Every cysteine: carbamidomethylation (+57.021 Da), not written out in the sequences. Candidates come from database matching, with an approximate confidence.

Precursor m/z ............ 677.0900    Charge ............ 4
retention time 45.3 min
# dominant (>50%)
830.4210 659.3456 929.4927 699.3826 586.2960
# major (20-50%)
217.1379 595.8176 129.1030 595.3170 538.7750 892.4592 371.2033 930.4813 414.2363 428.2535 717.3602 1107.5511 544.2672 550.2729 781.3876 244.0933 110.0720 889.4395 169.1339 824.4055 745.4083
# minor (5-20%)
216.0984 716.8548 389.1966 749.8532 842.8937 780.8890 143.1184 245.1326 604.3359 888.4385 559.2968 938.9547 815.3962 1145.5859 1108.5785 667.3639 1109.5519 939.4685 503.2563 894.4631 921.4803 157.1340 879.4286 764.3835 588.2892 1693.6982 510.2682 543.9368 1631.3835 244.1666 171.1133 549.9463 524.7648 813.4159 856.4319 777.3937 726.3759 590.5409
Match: GLKDPEHVEALQDQSQVMLSQHSK as its M+1 isotope (85%)
Modifications: none; Calculated mass: 2703.3286 Da; Intensity explained: 65%; Bond coverage: 15 of 23; Protein: Photoreceptor-specific nuclear receptor (NR2E3, Q9Y5X4); Position in protein: 335-358; Precursor neutral mass: 2704.331 Da (M+1 peak); Order taken from the database: G1-L2, K3-D4, P5-H7, V8-E9, S20-Q21, H22-K24
Peak identities:
mz,ion
110.07,H immonium
129.10,y1-18
143.12,a2
171.11,b2
216.10,int QS
217.14,int ML-28
244.09,int QD
245.13,int ML
371.20,y3
389.20,b7^2+
414.24,b4
503.26,b9^2+
538.78,b10^2+
586.30,y5
595.32,b11^2+
595.82,b11^2+ isotope
659.35,b12^2+
699.38,y6
716.85,b13^2+
717.36,b13^2+ isotope
749.85,y13-17^2+
764.38,y20^3+
777.39,b7
780.89,b14^2+
781.39,b14^2+ isotope
815.40,b15-18^2+
824.41,b15^2+
830.42,y7
879.43,b16-18^2+
888.44,b16^2+
929.49,y8

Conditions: Organism of origin: Homo sapiens. The proteins were cleaved with trypsin. The technique used to fragment the peptides was HCD.